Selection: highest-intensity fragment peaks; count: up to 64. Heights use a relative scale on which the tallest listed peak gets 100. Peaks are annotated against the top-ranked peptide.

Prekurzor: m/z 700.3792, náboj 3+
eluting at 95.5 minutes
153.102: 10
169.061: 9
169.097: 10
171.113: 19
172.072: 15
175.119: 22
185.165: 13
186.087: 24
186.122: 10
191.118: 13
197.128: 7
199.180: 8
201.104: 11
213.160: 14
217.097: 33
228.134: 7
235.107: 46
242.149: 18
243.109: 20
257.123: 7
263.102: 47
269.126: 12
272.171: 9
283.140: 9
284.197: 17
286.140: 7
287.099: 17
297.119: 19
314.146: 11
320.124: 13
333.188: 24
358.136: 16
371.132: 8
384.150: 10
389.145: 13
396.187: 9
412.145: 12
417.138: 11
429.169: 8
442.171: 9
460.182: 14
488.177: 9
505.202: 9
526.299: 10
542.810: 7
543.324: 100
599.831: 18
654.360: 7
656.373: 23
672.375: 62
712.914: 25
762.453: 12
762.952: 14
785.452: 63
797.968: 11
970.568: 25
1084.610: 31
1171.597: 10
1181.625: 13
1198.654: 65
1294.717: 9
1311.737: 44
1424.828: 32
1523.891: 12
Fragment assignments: 171.113 (internal AV) | 172.072 (internal GN) | 175.119 (y(1)) | 185.165 (internal VL-CO) | 186.087 (internal NA) | 213.160 (internal VL) | 228.134 (internal LN) | 235.107 (a(2)) | 242.149 (internal AAV) | 243.109 (internal GNA) | 257.123 (internal NAA) | 263.102 (b(2)) | 284.197 (internal AVL) | 287.099 (internal DGN) | 314.146 (internal GNAA) | 320.124 (b(3)) | 333.188 (y(3)) | 358.136 (internal DGNA) | 417.138 (b(4)-NH3) | 488.177 (b(5)-NH3) | 505.202 (b(5)) | 526.299 (y(5)-NH3) | 542.810 (y(9)++) | 543.324 (y(5)) | 599.831 (y(10)++) | 654.360 (y(6)-H2O) | 656.373 (y(11)++) | 712.914 (y(12)++) | 762.453 (y(13)++) | 762.952 (y(13)++ isotope) | 785.452 (y(7)) | 797.968 (y(14)++) | 970.568 (y(8)) | 1084.610 (y(9)) | 1181.625 (y(10)-NH3) | 1198.654 (y(10)) | 1294.717 (y(11)-NH3) | 1311.737 (y(11)) | 1424.828 (y(12)) | 1523.891 (y(13))
Proposed peptide: FDGNAAVLLNNK(cam)LEPIGTR 0.90
Bonds covered: 13 of 18
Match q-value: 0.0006
Precursor neutral mass: 2098.116 Da
Stretches of unproven order: F1-D2, N4-A5, L13-E14, P15-I16, G17-T18

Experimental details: The origin of the sample is Cupriavidus metallidurans CH34. The sample: medium: Tris-buffered mineral salt medium with sodium gluconate. Protein cleavage by trypsin. Precursors were fragmented using HCD; instrument: Orbitrap Exploris 480.